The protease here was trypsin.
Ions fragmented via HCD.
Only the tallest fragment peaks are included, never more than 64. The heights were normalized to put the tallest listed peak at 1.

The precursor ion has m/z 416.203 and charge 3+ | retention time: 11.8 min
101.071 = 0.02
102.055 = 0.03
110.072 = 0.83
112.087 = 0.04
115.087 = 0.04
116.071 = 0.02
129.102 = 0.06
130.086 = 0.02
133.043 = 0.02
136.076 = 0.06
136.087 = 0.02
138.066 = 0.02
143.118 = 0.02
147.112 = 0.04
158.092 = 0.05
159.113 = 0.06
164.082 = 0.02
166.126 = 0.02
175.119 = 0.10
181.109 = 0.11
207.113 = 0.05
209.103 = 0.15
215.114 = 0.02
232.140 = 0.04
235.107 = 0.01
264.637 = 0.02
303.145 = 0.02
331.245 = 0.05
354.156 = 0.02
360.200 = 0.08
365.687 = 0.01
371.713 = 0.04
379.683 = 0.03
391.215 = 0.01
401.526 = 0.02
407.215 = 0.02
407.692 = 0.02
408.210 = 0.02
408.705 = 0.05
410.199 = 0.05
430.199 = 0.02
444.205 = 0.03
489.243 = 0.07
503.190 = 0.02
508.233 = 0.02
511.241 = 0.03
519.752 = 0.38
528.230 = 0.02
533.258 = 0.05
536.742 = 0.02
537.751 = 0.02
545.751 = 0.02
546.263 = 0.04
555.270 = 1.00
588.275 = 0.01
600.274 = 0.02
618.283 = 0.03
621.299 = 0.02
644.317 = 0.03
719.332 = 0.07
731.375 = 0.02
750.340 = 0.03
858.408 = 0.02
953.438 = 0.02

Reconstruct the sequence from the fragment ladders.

Precursor m/z 416.203 at 3+ works out to 1245.587 Da neutral mass.

Reading from the C-terminal end, the y series starts at water plus a proton (19.018):
y1 175.119: +156.101 = R
y2 232.140: +57.021 = G
y3 360.200: +128.060 = Q
y4 489.243: +129.043 = E
y5 618.283: +129.040 = E
y6 719.332: +101.049 = T
MH+ exceeds the last y ion by 527.26, corresponding to an open gap

So far the sequence reads [527.26 Da]TEEQGR, with masses in place of the unread parts.

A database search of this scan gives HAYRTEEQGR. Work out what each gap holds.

527.26: HAYR, 527.260 by calculation
Whole peptide: calculated 1245.585 Da, measured 1245.587.

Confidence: very high
Assignments:
- immonium Q, 101.071
- immonium E, 102.055
- immonium H, 110.072
- immonium R-NH3, 112.087
- immonium Y, 136.076
- y1-NH3, 158.092
- y1, 175.119
- a2, 181.109
- internal AY-CO, 207.113
- b2, 209.103
- y2-NH3, 215.114
- y2, 232.140
- internal AY, 235.107
- b4++, 264.637
- b3-H2O, 354.156
- y3, 360.200
- b6++, 379.683
- prec-H2O+++, 410.199
- b7++, 444.205
- y4, 489.243
- b8++, 508.233
- b4-NH3, 511.241
- y8++, 519.752
- b9-NH3++, 528.230
- b9++, 536.742
- y9-H2O++, 546.263
- y9++, 555.270
- y5-H2O, 600.274
- y5, 618.283
- y6, 719.332
- y7-NH3, 858.408